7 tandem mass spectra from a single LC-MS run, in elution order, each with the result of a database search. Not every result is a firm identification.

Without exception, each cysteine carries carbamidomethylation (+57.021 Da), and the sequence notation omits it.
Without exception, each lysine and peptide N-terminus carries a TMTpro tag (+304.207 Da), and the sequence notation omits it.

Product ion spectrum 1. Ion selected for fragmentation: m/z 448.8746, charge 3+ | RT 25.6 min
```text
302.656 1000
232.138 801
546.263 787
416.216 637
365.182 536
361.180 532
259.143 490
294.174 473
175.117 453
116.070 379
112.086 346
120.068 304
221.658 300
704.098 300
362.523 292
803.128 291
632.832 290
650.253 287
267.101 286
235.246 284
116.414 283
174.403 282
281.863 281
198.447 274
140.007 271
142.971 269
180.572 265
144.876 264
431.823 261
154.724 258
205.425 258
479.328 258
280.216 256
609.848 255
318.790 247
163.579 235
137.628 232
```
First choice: SGS(ph)PDREGR
Reliability: 65%
Other candidates: S(ph)GSPDREGR (30%)
Taxon: Homo sapiens
Peaks accounted for under the best match:
```text
302.656 1000 [?]
232.138 801 [y2]
546.263 787 [?]
416.216 637 [parent-H3PO4³⁺]
365.182 536 [y6²⁺]
361.180 532 [y3]
259.143 490 [y4²⁺]
294.174 473 [?]
175.117 453 [y1]
116.070 379 [?]
112.086 346 [immonium R-NH3]
120.068 304 [?]
221.658 300 [?]
704.098 300 [?]
362.523 292 [?]
803.128 291 [?]
632.832 290 [?]
650.253 287 [?]
267.101 286 [?]
235.246 284 [?]
116.414 283 [?]
174.403 282 [?]
281.863 281 [?]
198.447 274 [?]
140.007 271 [?]
142.971 269 [?]
180.572 265 [?]
144.876 264 [?]
431.823 261 [?]
154.724 258 [?]
205.425 258 [?]
479.328 258 [?]
280.216 256 [?]
609.848 255 [?]
318.790 247 [?]
163.579 235 [?]
137.628 232 [?]
```

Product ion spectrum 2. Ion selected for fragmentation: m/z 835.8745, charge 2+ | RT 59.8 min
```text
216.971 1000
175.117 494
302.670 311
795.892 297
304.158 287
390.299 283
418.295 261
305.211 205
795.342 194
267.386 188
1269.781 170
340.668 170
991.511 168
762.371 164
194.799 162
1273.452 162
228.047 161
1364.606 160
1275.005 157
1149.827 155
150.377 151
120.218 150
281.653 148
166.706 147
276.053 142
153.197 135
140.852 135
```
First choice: ISY(ph)QSSSTEER
Reliability: 35%
Other candidates: IS(ph)YQSSSTEER (30%); ISYQS(ph)SSTEER (10%); ISYQSS(ph)STEER (5%); other (20%)
Peaks accounted for under the best match:
```text
216.971 1000 [?]
175.117 494 [y1]
302.670 311 [?]
795.892 297 [?]
304.158 287 [y2]
390.299 283 [a1]
418.295 261 [b1]
305.211 205 [?]
795.342 194 [y7]
267.386 188 [?]
1269.781 170 [?]
340.668 170 [?]
991.511 168 [?]
762.371 164 [?]
194.799 162 [?]
1273.452 162 [?]
228.047 161 [?]
1364.606 160 [?]
1275.005 157 [?]
1149.827 155 [?]
150.377 151 [?]
120.218 150 [?]
281.653 148 [?]
166.706 147 [?]
276.053 142 [?]
153.197 135 [?]
140.852 135 [?]
```

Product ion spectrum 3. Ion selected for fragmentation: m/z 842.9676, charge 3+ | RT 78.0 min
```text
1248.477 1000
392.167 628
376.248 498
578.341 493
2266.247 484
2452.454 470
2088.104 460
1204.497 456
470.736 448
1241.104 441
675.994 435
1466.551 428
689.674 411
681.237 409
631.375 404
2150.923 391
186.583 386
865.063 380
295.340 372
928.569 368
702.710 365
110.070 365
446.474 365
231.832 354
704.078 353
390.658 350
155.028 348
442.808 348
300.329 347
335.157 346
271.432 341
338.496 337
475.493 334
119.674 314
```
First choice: ATTM(ox)ES(ph)CPS(ph)LQCCEGCR
Reliability: 75%
Other candidates: ATT(ph)M(ox)ESCPS(ph)LQCCEGCR (5%); other (20%)
Taxon: Homo sapiens
Peaks accounted for under the best match:
```text
1248.477 1000 [y10-H3PO4]
392.167 628 [y3]
376.248 498 [b1]
578.341 493 [b3]
2266.247 484 [?]
2452.454 470 [?]
2088.104 460 [?]
1204.497 456 [?]
470.736 448 [?]
1241.104 441 [?]
675.994 435 [?]
1466.551 428 [?]
689.674 411 [?]
681.237 409 [y5]
631.375 404 [?]
2150.923 391 [?]
186.583 386 [?]
865.063 380 [?]
295.340 372 [?]
928.569 368 [?]
702.710 365 [?]
110.070 365 [?]
446.474 365 [?]
231.832 354 [?]
704.078 353 [?]
390.658 350 [?]
155.028 348 [?]
442.808 348 [?]
300.329 347 [?]
335.157 346 [?]
271.432 341 [?]
338.496 337 [?]
475.493 334 [?]
119.674 314 [?]
```

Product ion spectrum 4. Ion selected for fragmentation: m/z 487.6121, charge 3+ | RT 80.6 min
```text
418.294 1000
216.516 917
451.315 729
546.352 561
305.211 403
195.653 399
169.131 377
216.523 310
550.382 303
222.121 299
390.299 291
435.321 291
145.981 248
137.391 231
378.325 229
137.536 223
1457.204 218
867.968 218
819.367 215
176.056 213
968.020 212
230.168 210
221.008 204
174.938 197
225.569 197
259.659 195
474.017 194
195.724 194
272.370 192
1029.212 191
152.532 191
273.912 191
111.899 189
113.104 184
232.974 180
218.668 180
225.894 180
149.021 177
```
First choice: IQST(ph)PVK
Reliability: 85%
Other candidates: IQS(ph)TPVK (10%)
Chemical formula: C50[13C]14H112N11[15N]4O20P; Taxon: Homo sapiens
Peaks accounted for under the best match:
```text
418.294 1000 [b1]
216.516 917 [?]
451.315 729 [y1]
546.352 561 [b2]
305.211 403 [?]
195.653 399 [?]
169.131 377 [?]
216.523 310 [?]
550.382 303 [y2]
222.121 299 [?]
390.299 291 [a1]
435.321 291 [?]
145.981 248 [?]
137.391 231 [?]
378.325 229 [?]
137.536 223 [?]
1457.204 218 [?]
867.968 218 [?]
819.367 215 [?]
176.056 213 [?]
968.020 212 [?]
230.168 210 [?]
221.008 204 [?]
174.938 197 [?]
225.569 197 [?]
259.659 195 [?]
474.017 194 [?]
195.724 194 [?]
272.370 192 [?]
1029.212 191 [?]
152.532 191 [?]
273.912 191 [?]
111.899 189 [?]
113.104 184 [?]
232.974 180 [?]
218.668 180 [?]
225.894 180 [?]
149.021 177 [?]
```

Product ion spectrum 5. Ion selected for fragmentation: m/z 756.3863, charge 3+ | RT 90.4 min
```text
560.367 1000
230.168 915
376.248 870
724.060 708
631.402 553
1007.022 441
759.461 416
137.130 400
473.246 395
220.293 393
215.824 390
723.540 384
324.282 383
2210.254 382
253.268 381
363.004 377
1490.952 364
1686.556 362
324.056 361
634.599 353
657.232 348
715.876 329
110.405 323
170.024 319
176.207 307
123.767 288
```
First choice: ALAAAGY(ph)DVEKNNSR
Reliability: 60%
Other candidates: ALAAAGYDVEKNNS(ph)R (30%)
Peaks accounted for under the best match:
```text
560.367 1000 [b3]
230.168 915 [?]
376.248 870 [b1]
724.060 708 [?]
631.402 553 [b4]
1007.022 441 [?]
759.461 416 [b6]
137.130 400 [?]
473.246 395 [?]
220.293 393 [?]
215.824 390 [?]
723.540 384 [?]
324.282 383 [?]
2210.254 382 [?]
253.268 381 [?]
363.004 377 [?]
1490.952 364 [?]
1686.556 362 [?]
324.056 361 [?]
634.599 353 [?]
657.232 348 [?]
715.876 329 [?]
110.405 323 [?]
170.024 319 [?]
176.207 307 [?]
123.767 288 [?]
```

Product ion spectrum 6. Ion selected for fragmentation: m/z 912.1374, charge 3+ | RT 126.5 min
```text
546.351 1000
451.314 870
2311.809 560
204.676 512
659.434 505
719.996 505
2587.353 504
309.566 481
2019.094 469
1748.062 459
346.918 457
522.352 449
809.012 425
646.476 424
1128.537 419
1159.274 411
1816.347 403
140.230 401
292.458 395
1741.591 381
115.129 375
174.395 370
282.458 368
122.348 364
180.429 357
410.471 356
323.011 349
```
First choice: GAILS(ph)EEELAAM(ox)SPTAAAVAK
Reliability: 50%
Other candidates: GAILSEEELAAM(ox)S(ph)PTAAAVAK (5%); other (45%)
Peaks accounted for under the best match:
```text
546.351 1000 [b3]
451.314 870 [y1]
2311.809 560 [?]
204.676 512 [?]
659.434 505 [b4]
719.996 505 [?]
2587.353 504 [?]
309.566 481 [?]
2019.094 469 [?]
1748.062 459 [?]
346.918 457 [?]
522.352 449 [y2]
809.012 425 [?]
646.476 424 [?]
1128.537 419 [?]
1159.274 411 [?]
1816.347 403 [?]
140.230 401 [?]
292.458 395 [?]
1741.591 381 [?]
115.129 375 [?]
174.395 370 [?]
282.458 368 [?]
122.348 364 [?]
180.429 357 [?]
410.471 356 [?]
323.011 349 [?]
```

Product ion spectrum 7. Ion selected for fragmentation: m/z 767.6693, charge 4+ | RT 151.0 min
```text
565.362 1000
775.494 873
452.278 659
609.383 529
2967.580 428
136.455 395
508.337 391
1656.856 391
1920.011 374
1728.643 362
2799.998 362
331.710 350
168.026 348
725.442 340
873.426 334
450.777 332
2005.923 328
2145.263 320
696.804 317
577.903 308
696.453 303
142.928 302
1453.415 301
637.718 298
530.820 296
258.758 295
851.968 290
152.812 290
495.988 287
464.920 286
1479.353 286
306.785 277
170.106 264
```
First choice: FLPLIGVEAQKDS(ph)SDGITGK
Reliability: 50%
Other candidates: FLPLIGVEAQKDSS(ph)DGITGK (40%)
Taxon: Homo sapiens
Peaks accounted for under the best match:
```text
565.362 1000 [b2]
775.494 873 [b4]
452.278 659 [b1]
609.383 529 [y3]
2967.580 428 [?]
136.455 395 [?]
508.337 391 [y2]
1656.856 391 [?]
1920.011 374 [?]
1728.643 362 [?]
2799.998 362 [?]
331.710 350 [?]
168.026 348 [?]
725.442 340 [?]
873.426 334 [?]
450.777 332 [?]
2005.923 328 [?]
2145.263 320 [?]
696.804 317 [?]
577.903 308 [?]
696.453 303 [?]
142.928 302 [?]
1453.415 301 [?]
637.718 298 [?]
530.820 296 [?]
258.758 295 [?]
851.968 290 [?]
152.812 290 [?]
495.988 287 [?]
464.920 286 [?]
1479.353 286 [?]
306.785 277 [?]
170.106 264 [?]
```

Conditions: Sample source (organism): Homo sapiens. For digestion, trypsin was used. Mass spectrometer: Q Exactive. Fragmentation method: HCD.